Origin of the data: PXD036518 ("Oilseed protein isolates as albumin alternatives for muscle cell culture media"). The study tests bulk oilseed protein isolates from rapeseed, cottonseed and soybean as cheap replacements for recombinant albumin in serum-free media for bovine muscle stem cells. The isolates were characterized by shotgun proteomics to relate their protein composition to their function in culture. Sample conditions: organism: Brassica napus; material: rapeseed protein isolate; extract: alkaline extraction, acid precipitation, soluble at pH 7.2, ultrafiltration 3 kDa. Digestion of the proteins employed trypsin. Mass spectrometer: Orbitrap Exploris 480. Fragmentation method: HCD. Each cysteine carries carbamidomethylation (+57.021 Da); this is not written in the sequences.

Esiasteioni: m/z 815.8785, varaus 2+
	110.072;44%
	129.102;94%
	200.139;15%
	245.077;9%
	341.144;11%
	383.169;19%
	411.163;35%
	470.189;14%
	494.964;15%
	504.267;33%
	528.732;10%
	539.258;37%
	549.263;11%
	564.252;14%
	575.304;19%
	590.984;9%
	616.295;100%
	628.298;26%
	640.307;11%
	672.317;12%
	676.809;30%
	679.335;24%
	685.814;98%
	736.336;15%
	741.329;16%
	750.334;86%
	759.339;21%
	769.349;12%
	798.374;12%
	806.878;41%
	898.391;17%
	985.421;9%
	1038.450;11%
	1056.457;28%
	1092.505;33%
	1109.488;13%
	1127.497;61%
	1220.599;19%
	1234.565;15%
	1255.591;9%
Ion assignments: y4 at 504.27, y5 +A at 575.30, y10 at 1092.51, y11 +K at 1220.60, y12²⁺ +H at 679.34, b4 at 411.16, b5 +K at 539.26, b6 +T at 640.31, b7 +E at 769.35, b8 +E at 898.39, b9 +S at 985.42, b10 +A at 1056.46, b10²⁺ at 528.73, b11 +A at 1127.50, b11²⁺ at 564.25, b12 +K at 1255.59, b12²⁺ at 628.30, b13²⁺ +D at 685.81, b14²⁺ +E at 750.33, b10-H2O at 1038.45, b11-H2O at 1109.49, b13-H2O²⁺ at 676.81, b14-H2O²⁺ at 741.33, a4 at 383.17, prec-H2O²⁺ at 806.88, int AK at 200.14, int DE at 245.08, imm(H) at 110.07
Assignment: SGEHKTEESAAKDEL 99%
Chemical formula: C66H107N19O29; Calculated mass: 1629.7482 Da; Share of listed intensity explained: 70%; Backbone bonds with an ion: 12 of 14; Observed mass: 1629.742 Da; Residues whose order the peaks leave open: S1-E3